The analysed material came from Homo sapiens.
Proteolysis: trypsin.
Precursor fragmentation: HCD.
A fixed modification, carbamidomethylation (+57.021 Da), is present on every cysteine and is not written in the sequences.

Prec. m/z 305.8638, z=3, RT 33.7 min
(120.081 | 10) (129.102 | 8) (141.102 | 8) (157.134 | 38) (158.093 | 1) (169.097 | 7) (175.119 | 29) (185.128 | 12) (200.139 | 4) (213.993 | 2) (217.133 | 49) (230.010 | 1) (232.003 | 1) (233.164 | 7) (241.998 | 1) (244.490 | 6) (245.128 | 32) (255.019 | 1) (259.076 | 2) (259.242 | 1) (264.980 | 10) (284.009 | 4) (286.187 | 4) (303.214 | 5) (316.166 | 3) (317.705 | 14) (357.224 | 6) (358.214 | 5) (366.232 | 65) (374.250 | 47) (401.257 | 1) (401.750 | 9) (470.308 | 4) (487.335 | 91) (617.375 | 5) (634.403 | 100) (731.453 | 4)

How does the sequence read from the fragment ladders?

Precursor record: m/z 305.8638 | charge 3+ | neutral mass 914.570 Da.

With water plus a proton (19.018) as the starting point, the y ladder from the C-terminus reads:
y1 175.119: +156.101 = R
y2 303.214: +128.095 = K
y3 374.250: +71.036 = A
y4 487.335: +113.085 = L/I
y5 634.403: +147.068 = F
y6 731.453: +97.050 = P
Step from the last y ion to MH+: 184.12 = a mass that would fit A + L/I

Combined: (184.12 Da)PFLAKR. These steps give only the mass of each gap. L is written for L/I.

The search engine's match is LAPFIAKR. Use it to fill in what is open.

- LA: calculated 184.121, observed 184.12
The whole peptide comes to 914.570 Da, against 914.570 measured.

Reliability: very strong
Fragment matches:
F immonium: 120.081
internal-AP-CO: 141.102
a2: 157.134
y1-NH3: 158.093
internal-AP: 169.097
y1: 175.119
b2: 185.128
internal-AK: 200.139
internal-PF-CO: 217.133
y6(3+): 244.490
internal-PF: 245.128
y2-NH3: 286.187
y2: 303.214
internal-APF: 316.166
y5(2+): 317.705
y3-NH3: 357.224
internal-PFI: 358.214
y6(2+): 366.232
y3: 374.250
y7(2+): 401.750
y4-NH3: 470.308
y4: 487.335
y5-NH3: 617.375
y5: 634.403
y6: 731.453